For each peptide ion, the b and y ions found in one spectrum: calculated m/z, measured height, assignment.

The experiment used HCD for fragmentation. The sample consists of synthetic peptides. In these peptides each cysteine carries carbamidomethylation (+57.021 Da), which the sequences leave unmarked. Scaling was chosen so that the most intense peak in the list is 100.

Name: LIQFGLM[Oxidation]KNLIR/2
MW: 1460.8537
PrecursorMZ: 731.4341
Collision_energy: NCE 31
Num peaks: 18
175.119 51 y1
227.175 43 b2
288.203 16 y2
355.234 69 b3
401.287 4 y3
480.787 13 y8++
502.302 5 b4
515.330 29 y4
554.321 37 y9++
559.324 5 b5
618.350 96 y10++
643.425 37 y5
674.892 41 y11++
790.460 31 y6
903.544 24 y7
960.566 100 y8
1107.634 92 y9
1235.693 55 y10

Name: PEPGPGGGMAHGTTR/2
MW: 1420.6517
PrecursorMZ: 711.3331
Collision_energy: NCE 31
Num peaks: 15
227.103 6 b2
381.177 1 b4
434.236 2 y4
521.248 22 y11++
549.759 12 y12++
571.295 2 y5
598.285 100 y13++
642.332 2 y6
662.807 2 y14++
830.394 2 y8
887.415 2 y9
944.437 2 y10
1041.489 4 y11
1098.511 3 y12
1195.564 7 y13

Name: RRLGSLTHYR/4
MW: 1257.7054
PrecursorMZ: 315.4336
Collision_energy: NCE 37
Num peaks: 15
157.108 14 b2++
175.119 60 y1
213.650 2 b3++
238.124 19 y3++
242.161 16 b4++
285.677 54 b5++
288.648 2 y4++
338.182 100 y2
342.219 7 b6++
392.743 2 b7++
475.241 33 y3
483.315 12 b4
570.347 8 b5
576.289 12 y4
683.431 2 b6

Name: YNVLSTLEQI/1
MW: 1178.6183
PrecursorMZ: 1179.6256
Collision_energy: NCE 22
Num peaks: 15
260.160 14 y2
278.114 6 b2
377.182 24 b3
389.203 9 y3
490.266 28 b4
502.287 8 y4
577.298 15 b5
603.335 39 y5
678.346 31 b6
690.367 45 y6
791.430 65 b7
803.451 22 y7
920.472 88 b8
1016.562 2 y9
1048.531 100 b9

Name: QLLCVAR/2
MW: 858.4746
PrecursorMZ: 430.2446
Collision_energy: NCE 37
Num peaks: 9
175.119 52 y1
242.150 2 b2
246.156 31 y2
253.131 1 y4++
345.224 38 y3
355.234 2 b3
505.255 100 y4
618.339 97 y5
731.423 13 y6

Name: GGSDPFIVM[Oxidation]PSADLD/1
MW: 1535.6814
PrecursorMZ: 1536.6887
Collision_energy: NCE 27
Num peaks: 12
617.278 42 y6
674.314 19 b7
764.313 55 y7
773.383 26 b8
863.382 16 y8
920.418 100 b9
976.466 6 y9
1104.503 6 b11
1175.540 10 b12
1220.587 28 y11
1290.567 9 b13
1403.651 14 b14